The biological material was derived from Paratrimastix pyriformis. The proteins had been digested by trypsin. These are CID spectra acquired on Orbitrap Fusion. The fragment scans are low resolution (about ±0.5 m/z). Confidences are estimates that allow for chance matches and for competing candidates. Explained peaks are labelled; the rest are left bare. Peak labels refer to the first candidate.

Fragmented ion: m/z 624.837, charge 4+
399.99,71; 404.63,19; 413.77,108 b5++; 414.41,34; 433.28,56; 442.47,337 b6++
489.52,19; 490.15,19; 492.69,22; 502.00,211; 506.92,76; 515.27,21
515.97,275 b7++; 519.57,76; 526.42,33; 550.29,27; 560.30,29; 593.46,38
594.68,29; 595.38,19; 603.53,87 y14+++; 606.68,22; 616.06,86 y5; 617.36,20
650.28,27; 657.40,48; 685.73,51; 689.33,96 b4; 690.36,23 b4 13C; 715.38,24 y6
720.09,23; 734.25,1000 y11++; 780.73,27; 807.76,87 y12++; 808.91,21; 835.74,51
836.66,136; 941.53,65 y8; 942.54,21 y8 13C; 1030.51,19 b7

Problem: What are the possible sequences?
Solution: [TMT6plex]-LC[Carbamidomethyl]ADHGFPAK[TMT6plex]PEVPLC[Carbamidomethyl]AR, very strong